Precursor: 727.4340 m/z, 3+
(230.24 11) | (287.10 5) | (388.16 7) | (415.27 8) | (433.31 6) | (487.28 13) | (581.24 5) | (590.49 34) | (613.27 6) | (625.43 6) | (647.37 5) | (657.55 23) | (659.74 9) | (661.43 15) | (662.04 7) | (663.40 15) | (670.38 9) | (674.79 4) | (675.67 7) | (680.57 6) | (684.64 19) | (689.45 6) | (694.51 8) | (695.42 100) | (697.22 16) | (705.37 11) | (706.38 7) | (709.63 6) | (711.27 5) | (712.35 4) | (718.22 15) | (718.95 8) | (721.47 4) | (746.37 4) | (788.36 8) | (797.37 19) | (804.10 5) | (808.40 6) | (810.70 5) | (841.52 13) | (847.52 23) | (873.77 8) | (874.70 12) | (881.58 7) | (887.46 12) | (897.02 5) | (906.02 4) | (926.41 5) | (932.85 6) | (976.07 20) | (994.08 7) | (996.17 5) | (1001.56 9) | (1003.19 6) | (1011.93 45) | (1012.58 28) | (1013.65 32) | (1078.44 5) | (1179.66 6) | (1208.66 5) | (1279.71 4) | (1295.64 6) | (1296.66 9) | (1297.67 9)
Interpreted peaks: y2 (433.31), y6 (1179.66), y6(2+) (590.49), y7(2+) (647.37), y8(2+) (697.22), y9(2+) (746.37), y10(2+) (797.37), y11(2+) (847.52), y12(2+) (897.02), y13(2+) (932.85), b2 (388.16), b3 (487.28), b5 (689.45), b6 (788.36), b7 (887.46), b8 (1001.56), b12(2+) (874.70), y2-H2O (415.27), a5 (661.43)
Sequence: [TMT6plex]-SAVTTVVNPK[TMT6plex]YEGK[TMT6plex] (99%)
Modified residues: a TMT 6/10/11-plex tag on the N-terminus, a TMT 6/10/11-plex tag on K10 and a TMT 6/10/11-plex tag on K14; Chemical formula: C90[13C]12H169N20[15N]3O28; Calculated monoisotopic mass: 2179.2821 Da; Intensity explained: 28%; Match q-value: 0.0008; Protein match: Integrin beta-1 (ITGB1, P05556); Location: 785-798; Species: Homo sapiens; Precursor neutral mass: 2179.280 Da; Residues the ladder does not order: P9-E12, G13-K14

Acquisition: The sample was sourced from Homo sapiens. Sample conditions: fraction: 17. The enzyme used for digestion was trypsin. For these measurements the instrument was Orbitrap Fusion Lumos and fragmentation was done by CID. Fragment m/z values are accurate only to about 0.5.